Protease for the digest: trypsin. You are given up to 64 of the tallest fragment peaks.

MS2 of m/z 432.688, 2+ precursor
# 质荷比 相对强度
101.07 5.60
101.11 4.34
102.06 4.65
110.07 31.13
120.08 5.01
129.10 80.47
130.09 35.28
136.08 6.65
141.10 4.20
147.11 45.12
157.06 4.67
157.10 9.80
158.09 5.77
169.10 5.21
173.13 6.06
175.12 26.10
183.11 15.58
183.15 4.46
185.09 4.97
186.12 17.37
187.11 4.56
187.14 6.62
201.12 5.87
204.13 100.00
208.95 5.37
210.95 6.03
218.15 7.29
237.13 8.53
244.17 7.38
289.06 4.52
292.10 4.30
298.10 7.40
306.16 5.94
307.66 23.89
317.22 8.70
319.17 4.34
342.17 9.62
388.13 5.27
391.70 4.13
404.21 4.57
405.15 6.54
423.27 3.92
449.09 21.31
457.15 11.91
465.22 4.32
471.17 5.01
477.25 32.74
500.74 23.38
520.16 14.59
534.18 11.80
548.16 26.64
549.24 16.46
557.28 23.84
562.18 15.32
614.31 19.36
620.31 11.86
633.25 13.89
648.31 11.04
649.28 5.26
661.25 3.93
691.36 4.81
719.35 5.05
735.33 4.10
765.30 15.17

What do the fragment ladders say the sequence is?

The precursor at m/z 432.688, charge 2+, has a neutral mass of 863.361 Da.

Here is the y series, read from the C-terminus and starting from water plus a proton (19.018):
y1 147.11: +128.09 = K
y2 204.13: +57.02 = G
y3 317.22: +113.09 = L/I
y4 477.25: +160.03 = C(+57.02)
y5 614.31: +137.06 = H
y6 765.30: +150.99 = C(+47.98)
Last y -> MH+ (whole peptide): 99.07 = V

Stepping through the b ions from the N-terminus, beginning from a proton (1.007):
b? 388.13: +387.12 = a gap, not read here
b? 548.16: +160.03 = C(+57.02)
b? 661.25: +113.09 = L/I
Gap from the last b ion to MH+ - H2O: 185.11 = tentatively G + K, order unknown

This spectrum was matched to VC(triox)HC(cam)LGK, which has a computed mass of 863.363 Da. Note that the steps do not separate L from I.

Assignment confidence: 90%
Assignments: [(147.11, "y1"), (204.13, "y2"), (317.22, "y3"), (477.25, "y4"), (614.31, "y5"), (307.66, "y5(2+)"), (765.30, "y6"), (388.13, "b3"), (548.16, "b4"), (661.25, "b5"), (129.10, "y1-18"), (130.09, "y1-17"), (186.12, "y2-18"), (187.11, "y2-17"), (520.16, "a4"), (633.25, "a5"), (289.06, "int C(triox)H"), (298.10, "int HC(cam)"), (449.09, "int C(triox)HC(cam)"), (562.18, "int C(triox)HC(cam)L"), (101.11, "immonium K"), (110.07, "immonium H")]